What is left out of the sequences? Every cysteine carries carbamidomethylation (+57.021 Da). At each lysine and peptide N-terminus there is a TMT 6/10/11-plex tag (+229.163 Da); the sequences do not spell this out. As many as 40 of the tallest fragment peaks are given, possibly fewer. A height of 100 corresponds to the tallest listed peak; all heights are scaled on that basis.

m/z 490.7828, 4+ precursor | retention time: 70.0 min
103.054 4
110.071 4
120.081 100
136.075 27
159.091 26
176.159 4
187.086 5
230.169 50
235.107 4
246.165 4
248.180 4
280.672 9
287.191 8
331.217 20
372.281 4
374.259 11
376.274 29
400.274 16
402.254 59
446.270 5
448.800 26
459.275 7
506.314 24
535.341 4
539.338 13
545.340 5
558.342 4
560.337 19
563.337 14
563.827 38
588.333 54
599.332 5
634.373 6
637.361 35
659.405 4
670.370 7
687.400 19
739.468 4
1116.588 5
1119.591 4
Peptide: TAWVFDDKYK
Reliability: 99%
Mods: only the fixed ones
Theoretical neutral mass: 1959.1074 Da
Precursor mass error: -2.7 ppm
Share of listed intensity explained: 80%
Bond coverage: 9 of 9
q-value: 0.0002
Source protein: Eukaryotic translation initiation factor 2 subunit 1 (Eif2s1, Q6ZWX6)
Protein positions: 134-143
Species: Mus musculus
Neutral mass: 1959.102 Da
Order not fixed by the main ion series: none
Explained peaks: imm F 120.081; imm Y 136.075; imm W 159.091; intact tag 230.169; b1 331.217; a2 374.259; y1 376.274; b2 402.254; y3++ 448.800; y4++ 506.314; y2 539.338; a3 560.337; y5++ 563.827; b3 588.333; y6++ 637.361; a4 659.405; b4 687.400

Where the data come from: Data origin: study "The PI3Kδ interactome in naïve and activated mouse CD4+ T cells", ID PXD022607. Biological source: Mus musculus. Recorded for this sample: material: CD4+ T cell blasts; extract: streptavidin affinity purification; mixed: p110δ-AviTag vs control pull-down, unstimulated vs TCR-stimulated. Digestion was done with trypsin. Run on Q Exactive Plus, fragmented with HCD.